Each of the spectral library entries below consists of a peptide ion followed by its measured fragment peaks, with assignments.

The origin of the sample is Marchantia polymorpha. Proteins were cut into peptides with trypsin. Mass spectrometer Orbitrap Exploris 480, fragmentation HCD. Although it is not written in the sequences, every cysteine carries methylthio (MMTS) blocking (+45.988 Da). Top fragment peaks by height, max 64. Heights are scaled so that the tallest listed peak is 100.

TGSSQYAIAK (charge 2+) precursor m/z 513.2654
120.080 [5]
129.066 [7]
129.102 [31] [y1-18]
130.086 [21] [y1-17]
131.081 [67] [a2]
136.075 [5] [Imm-Y]
145.060 [8] [internal GS]
147.076 [9] [internal SS-28]
147.112 [40] [y1]
157.061 [8] [internal SS-18]
159.076 [100] [b2]
175.071 [7] [internal SS]
185.128 [4] [internal AI]
200.103 [6]
200.139 [9] [y2-18]
201.087 [4]
214.082 [4]
216.097 [15] [internal SQ]
218.114 [5] [a3]
218.149 [64] [y2]
228.097 [10] [b3-18]
235.107 [10] [internal YA]
246.108 [17] [b3]
285.118 [6] [internal SSQ-18]
292.128 [5] [internal QY]
297.118 [5]
303.129 [6] [internal SSQ]
315.129 [6] [b4-18]
331.233 [27] [y3]
338.194 [5]
346.139 [3]
348.191 [8] [internal YAI]
363.165 [8] [internal QYA]
379.160 [10] [internal SQY]
382.203 [4] [y7-17^2+]
402.270 [32] [y4]
416.220 [4]
425.225 [5] [y8-18^2+]
431.229 [4]
432.187 [5]
443.189 [4] [b5-18]
450.197 [16] [internal SQYA]
453.737 [7] [y9-18^2+]
459.222 [4]
466.192 [5] [internal SSQY]
501.209 [3]
504.260 [4] [precursor-18^2+]
519.218 [7]
537.229 [15]
563.282 [4]
565.333 [53] [y5]
576.239 [4]
594.250 [5]
606.248 [3] [b6-18]
650.317 [3]
675.382 [4]
676.365 [17] [y6-17]
677.289 [7] [b7-18]
693.391 [22] [y6]
780.423 [37] [y7]
849.445 [3] [y8-18]
867.456 [37] [y8]
906.466 [4] [y9-18]
924.477 [31] [y9]
Match confidence: 99%

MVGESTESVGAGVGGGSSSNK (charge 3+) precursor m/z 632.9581
129.066 [5] [internal GA]
129.102 [30] [y1-18]
130.086 [3] [y1-17]
147.113 [7] [y1]
157.097 [8] [internal VG]
181.060 [4]
185.165 [4]
186.087 [5] [internal GAG]
199.071 [3]
201.123 [6]
203.121 [27] [a2]
216.098 [9]
226.118 [3]
229.118 [6]
231.116 [13] [b2]
244.129 [4] [y2-17]
247.108 [4]
257.160 [6]
261.155 [9] [y2]
264.134 [6]
285.156 [3] [internal VGAG]
288.137 [3] [b3]
292.128 [3]
300.116 [3]
348.187 [13] [y3]
417.179 [4] [b4]
435.219 [7] [y4]
451.697 [3]
461.271 [4]
482.763 [3]
483.264 [7]
489.215 [4]
522.252 [4] [y5]
573.323 [7]
579.272 [9] [y6]
610.966 [3]
623.821 [4]
636.294 [22] [y7]
675.305 [5] [y8-18]
676.293 [5] [y8-17]
693.315 [100] [y8]
716.286 [3] [b7-18]
734.300 [4] [b7]
777.418 [3]
785.308 [4]
789.402 [4]
792.385 [9] [y9]
803.322 [10] [b8-18]
805.413 [3]
821.334 [8] [b8]
849.404 [20] [y10]
860.435 [6]
902.389 [3] [b9-18]
920.443 [4] [y11]
934.453 [4]
959.415 [4] [b10-18]
965.524 [5]
973.520 [4]
977.460 [17] [y12]
1048.477 [4]
1049.480 [13]
1087.468 [3] [b12-18]
1105.483 [3] [b12]
1160.514 [3]
Match confidence: 99%

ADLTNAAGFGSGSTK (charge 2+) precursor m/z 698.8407
120.081 [20] [Imm-F]
129.055 [6]
129.066 [7] [internal AG]
129.102 [12] [y1-18]
131.070 [18]
141.066 [11]
147.113 [8] [y1]
149.080 [14]
157.133 [10]
159.076 [6] [a2]
171.076 [6]
175.119 [5]
186.087 [6] [internal NA]
187.071 [17] [b2]
187.144 [7] [internal LT-28]
197.128 [6] [internal LT-18]
200.102 [13] [internal AAG]
201.123 [8]
215.139 [15] [internal LT]
216.097 [15] [internal TN]
219.149 [26]
247.144 [15]
248.160 [8] [y2]
257.125 [5] [internal NAA]
271.140 [8]
287.135 [11] [internal TNA]
300.155 [19] [b3]
312.155 [8]
335.192 [9] [y3]
355.197 [6]
383.192 [14] [b4-18]
392.213 [15] [y4]
401.202 [12] [b4]
452.214 [6]
473.206 [6]
479.246 [14] [y5]
480.208 [13]
498.218 [8] [b5-17]
515.245 [6] [b5]
530.273 [8]
536.266 [39] [y6]
541.259 [6]
569.256 [7] [b6-17]
586.282 [9] [b6]
589.304 [8]
646.325 [21]
683.335 [18] [y7]
740.356 [96] [y8]
747.375 [19]
774.381 [9]
811.393 [100] [y9]
857.379 [6]
882.430 [55] [y10]
914.434 [12]
945.416 [6]
963.426 [24]
979.451 [9] [y11-17]
996.472 [51] [y11]
1005.446 [7]
1050.458 [21]
1079.499 [10]
1097.521 [30] [y12]
1108.498 [6]
1151.505 [23]
Match confidence: 99%

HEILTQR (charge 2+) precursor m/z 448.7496
129.102 [12]
130.086 [3]
136.076 [9]
137.071 [3]
138.066 [9]
147.113 [5]
153.066 [4]
156.077 [4]
158.092 [7] [y1-17]
166.062 [4]
175.119 [36] [y1]
176.082 [4]
183.403 [4]
185.092 [4]
193.060 [6]
194.092 [5]
203.084 [4]
221.104 [8]
222.087 [7]
230.113 [7] [internal TQ]
239.113 [35] [a2]
249.098 [21] [b2-18]
267.108 [48] [b2]
274.187 [5]
286.149 [4] [y2-17]
290.145 [4]
303.178 [4] [y2]
355.901 [4]
362.182 [11] [b3-18]
380.193 [9] [b3]
384.702 [6]
387.197 [6] [y3-17]
403.228 [10]
404.225 [12] [y3]
430.740 [8]
439.747 [6] [precursor-18^2+]
514.262 [7]
517.309 [28] [y4]
524.193 [4]
531.285 [7]
576.313 [5] [b5-18]
602.324 [12]
630.391 [89] [y5]
695.346 [5]
741.426 [9] [y6-18]
759.434 [100] [y6]
907.182 [3]
Match confidence: 99%

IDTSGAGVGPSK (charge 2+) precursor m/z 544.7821
129.102 [8] [y1-18]
130.086 [3] [y1-17]
143.081 [19]
145.060 [2]
147.112 [7] [y1]
157.133 [6]
161.092 [3]
171.076 [2]
173.128 [3]
183.112 [5]
185.128 [3]
187.071 [3]
189.086 [3]
199.180 [18]
201.123 [17] [a2]
211.144 [12]
217.081 [2]
227.175 [7]
229.118 [18] [b2]
240.133 [3]
244.092 [2]
256.165 [39]
258.144 [5]
276.155 [4]
301.113 [2]
330.166 [2] [b3]
331.197 [8] [y3]
343.197 [3]
369.249 [3]
370.208 [2] [y4-18]
373.170 [3]
388.218 [23] [y4]
390.197 [5]
412.180 [3]
428.140 [2]
430.194 [3]
445.167 [2]
447.219 [19]
464.738 [2]
479.234 [3] [y11-18^2+]
487.177 [2]
487.286 [3] [y5]
539.171 [2]
557.183 [2]
558.249 [3]
574.207 [5]
576.262 [5]
615.345 [5] [y7]
616.258 [2]
633.282 [32]
672.366 [16] [y8]
685.278 [3]
687.294 [3]
702.303 [7]
703.291 [5]
720.314 [100]
759.398 [16] [y9]
815.387 [8]
816.375 [4]
833.398 [61]
860.446 [20] [y10]
946.482 [10]
957.462 [6] [y11-18]
975.472 [16] [y11]
Match confidence: 99%